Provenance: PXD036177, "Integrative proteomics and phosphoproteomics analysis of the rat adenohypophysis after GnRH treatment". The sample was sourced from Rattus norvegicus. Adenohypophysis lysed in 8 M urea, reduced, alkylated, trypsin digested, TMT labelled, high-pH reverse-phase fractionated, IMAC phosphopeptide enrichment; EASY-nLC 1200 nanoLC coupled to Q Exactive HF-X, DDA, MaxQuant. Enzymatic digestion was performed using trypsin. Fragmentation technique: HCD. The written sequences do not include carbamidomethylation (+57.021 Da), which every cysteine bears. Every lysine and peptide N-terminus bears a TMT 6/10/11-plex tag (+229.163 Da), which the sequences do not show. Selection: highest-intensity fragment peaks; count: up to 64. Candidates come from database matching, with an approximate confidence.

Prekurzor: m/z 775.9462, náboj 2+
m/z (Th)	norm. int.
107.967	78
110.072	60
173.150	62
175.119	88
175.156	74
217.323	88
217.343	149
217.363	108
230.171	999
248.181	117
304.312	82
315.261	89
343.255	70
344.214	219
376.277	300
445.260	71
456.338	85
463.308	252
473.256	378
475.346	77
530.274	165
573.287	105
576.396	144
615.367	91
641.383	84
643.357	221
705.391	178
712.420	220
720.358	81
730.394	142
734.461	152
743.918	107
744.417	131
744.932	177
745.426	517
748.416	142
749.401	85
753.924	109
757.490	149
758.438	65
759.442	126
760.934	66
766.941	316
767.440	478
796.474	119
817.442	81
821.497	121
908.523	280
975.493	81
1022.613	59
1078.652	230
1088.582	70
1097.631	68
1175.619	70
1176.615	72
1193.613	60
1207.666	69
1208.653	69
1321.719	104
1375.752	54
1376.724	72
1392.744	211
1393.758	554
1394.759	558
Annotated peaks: 376.277 = y1 +K, 463.308 = y2 +S, 576.396 = y3 +L, 734.461 = y5 +GT, 821.497 = y6 +S, 908.523 = y7 +S, 1207.666 = y10 +EGL, 344.214 = b1 +N, 473.256 = b2 +E, 530.274 = b3 +G, 643.357 = b4 +L, 730.394 = b5 +S, 975.493 = b8 +SGT, 1088.582 = b9 +L, 1175.619 = b10 +S, 445.260 = a2, 615.367 = a4, 766.941 = prec-H2O(2+), 767.440 = prec-NH3(2+), 230.171 = cleaved tag, 1176.615 = b10 13C
Assignment: NEGLSSGTLSK
Posterior probability: 99%
Other candidates: n/a
Modified residues: only the fixed ones
Elemental formula: C60[13C]8H117N15[15N]2O23
Monoisotopic mass: 1549.8717 Da
Precursor error: +3.9 ppm
Explained intensity: 45%
Bond coverage: 9 of 10
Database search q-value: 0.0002
From protein: Triple functional domain protein (Trio, F1M0Z1)
Residues: 1836-1846
Taxon: Rattus norvegicus
Order taken from the database: G7-T8